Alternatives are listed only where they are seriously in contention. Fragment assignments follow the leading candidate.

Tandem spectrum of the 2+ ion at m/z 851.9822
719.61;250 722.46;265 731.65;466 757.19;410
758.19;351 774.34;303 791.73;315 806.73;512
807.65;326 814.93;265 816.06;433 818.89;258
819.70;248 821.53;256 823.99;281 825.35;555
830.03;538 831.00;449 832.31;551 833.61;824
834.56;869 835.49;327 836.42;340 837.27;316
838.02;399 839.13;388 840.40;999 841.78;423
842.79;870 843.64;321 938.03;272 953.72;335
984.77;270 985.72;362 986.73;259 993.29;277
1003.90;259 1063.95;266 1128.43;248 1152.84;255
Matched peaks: 719.61 is y(7), 722.46 is a(7) or y(14)-H2O++, 731.65 is y(14)++, 842.79 is p-H2O++, 953.72 is y(9), 984.77 is b(9)
Peptide call: KLPIVAQFSPPSYAGK, 90%
PTMs: none
Molecular formula: C81H127N19O21
Precursor error: +2.6 ppm
Bond coverage: 3 of 15
Measured neutral mass: 1701.950 Da
Residues whose order the peaks leave open: K1-L2, P3-Q7, F8-S9, P10-K16

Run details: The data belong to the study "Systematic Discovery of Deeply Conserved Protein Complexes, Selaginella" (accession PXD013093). The sample comes from Selaginella moellendorffii. Recorded for this sample: run type: fraction series; material: green tissue; extract: native protein extract, size exclusion chromatography; fraction: SEC fraction 20. Proteolysis was carried out with trypsin. The experiment used Orbitrap Fusion Lumos as its mass spectrometer. Fragment tolerance: 0.5 m/z.